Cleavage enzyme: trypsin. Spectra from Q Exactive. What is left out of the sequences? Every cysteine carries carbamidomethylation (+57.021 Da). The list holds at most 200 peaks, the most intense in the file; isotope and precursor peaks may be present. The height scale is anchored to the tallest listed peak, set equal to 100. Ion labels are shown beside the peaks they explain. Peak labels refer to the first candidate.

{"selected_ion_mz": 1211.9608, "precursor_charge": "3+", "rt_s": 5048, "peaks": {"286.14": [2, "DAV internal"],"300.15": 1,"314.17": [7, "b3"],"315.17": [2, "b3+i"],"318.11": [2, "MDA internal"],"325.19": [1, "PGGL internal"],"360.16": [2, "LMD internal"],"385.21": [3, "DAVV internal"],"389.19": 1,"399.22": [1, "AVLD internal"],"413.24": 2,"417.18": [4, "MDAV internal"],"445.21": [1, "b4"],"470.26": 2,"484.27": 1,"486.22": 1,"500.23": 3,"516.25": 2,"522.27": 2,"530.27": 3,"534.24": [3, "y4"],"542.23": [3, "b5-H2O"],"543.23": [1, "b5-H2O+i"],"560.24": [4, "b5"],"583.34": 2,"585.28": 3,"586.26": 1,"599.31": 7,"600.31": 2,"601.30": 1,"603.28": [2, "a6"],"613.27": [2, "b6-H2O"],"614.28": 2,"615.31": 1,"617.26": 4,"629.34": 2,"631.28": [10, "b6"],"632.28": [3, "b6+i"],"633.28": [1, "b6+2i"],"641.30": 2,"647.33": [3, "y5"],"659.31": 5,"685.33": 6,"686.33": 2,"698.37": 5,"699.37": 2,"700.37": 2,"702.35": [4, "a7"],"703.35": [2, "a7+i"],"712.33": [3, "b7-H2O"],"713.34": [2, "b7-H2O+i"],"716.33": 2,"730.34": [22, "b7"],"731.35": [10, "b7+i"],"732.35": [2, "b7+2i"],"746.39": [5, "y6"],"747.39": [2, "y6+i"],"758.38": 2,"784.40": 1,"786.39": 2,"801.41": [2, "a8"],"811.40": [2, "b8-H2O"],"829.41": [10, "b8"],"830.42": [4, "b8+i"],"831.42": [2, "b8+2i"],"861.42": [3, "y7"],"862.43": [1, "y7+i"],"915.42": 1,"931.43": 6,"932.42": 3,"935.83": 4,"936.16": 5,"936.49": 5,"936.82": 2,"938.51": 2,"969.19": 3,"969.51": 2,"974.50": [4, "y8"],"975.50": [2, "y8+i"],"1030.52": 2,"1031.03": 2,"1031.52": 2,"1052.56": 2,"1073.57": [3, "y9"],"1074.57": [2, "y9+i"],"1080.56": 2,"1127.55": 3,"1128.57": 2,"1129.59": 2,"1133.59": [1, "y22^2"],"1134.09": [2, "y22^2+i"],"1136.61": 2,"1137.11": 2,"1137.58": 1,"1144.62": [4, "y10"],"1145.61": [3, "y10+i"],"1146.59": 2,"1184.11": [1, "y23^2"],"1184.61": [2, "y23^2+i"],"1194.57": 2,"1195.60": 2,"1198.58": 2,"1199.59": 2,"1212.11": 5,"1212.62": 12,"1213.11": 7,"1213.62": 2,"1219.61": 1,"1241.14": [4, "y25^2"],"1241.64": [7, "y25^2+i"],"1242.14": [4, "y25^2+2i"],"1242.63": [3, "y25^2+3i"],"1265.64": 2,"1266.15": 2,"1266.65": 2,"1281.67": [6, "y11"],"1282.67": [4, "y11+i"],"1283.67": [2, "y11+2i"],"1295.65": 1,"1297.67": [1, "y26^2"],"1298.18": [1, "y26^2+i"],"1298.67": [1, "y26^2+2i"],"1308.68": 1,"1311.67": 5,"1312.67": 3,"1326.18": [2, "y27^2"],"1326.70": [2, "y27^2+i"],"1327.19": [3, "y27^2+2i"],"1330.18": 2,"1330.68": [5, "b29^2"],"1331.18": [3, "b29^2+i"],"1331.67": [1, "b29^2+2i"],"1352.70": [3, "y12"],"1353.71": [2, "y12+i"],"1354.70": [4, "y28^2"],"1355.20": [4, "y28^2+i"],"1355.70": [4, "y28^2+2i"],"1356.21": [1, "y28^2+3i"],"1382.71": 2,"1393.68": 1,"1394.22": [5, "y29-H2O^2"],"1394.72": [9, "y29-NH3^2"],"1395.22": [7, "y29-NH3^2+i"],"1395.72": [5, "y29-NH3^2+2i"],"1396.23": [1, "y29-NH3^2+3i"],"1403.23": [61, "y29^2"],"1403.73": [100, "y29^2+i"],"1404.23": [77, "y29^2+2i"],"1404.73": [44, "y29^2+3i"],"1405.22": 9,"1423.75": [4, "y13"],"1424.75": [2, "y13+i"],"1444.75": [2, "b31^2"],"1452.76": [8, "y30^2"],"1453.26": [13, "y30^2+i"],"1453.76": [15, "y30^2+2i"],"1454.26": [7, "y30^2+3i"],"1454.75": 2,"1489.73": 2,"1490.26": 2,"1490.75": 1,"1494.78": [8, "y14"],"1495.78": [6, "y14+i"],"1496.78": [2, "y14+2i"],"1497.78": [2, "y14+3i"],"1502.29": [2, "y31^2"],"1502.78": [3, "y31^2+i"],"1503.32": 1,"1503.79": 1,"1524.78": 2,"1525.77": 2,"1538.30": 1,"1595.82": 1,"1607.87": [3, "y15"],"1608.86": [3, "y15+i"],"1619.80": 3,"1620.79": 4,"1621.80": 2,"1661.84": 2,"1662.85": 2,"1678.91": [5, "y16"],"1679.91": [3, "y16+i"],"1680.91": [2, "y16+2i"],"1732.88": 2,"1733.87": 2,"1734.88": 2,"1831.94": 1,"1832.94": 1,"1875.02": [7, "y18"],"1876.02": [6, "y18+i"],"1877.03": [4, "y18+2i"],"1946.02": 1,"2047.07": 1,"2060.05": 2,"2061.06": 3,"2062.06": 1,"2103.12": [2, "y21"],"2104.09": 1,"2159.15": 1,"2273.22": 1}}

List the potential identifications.
AELMDAVVPGGLGGTYGGNPVAIAAAHAVLDVIEEEK (99%)